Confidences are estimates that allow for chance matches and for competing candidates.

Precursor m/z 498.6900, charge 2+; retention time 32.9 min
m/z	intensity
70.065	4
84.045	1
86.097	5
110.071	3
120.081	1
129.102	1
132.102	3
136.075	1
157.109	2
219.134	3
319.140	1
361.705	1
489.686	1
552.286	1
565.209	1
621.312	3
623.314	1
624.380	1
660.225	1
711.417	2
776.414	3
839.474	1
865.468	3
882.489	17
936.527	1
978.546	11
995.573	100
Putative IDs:
#1 QSDTMDHY [90%]
Modified residues: none
Molecular formula: C40H57N11O17S
Calculated monoisotopic mass: 995.3655 Da
Error: -0.0 ppm
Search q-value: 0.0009
Protein match: Acidic fibroblast growth factor intracellular-binding protein (FIBP, O43427)
Location: 53-60
Observed mass: 995.365 Da
Residues whose order the peaks leave open: Q1-T4, M5-D6, H7-Y8
Annotated peaks: H immonium 110.071, Y immonium 136.075, precursor-H2O++ 489.686, Q-NH3 immonium 84.045, y2 319.140, b6-H2O 660.225, y4 565.209

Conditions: The biological source of the sample is Homo sapiens. Experimental condition: extract: MHC class I immunoprecipitated peptides. Digestion enzyme: none used. The measurements were made on orbitrap.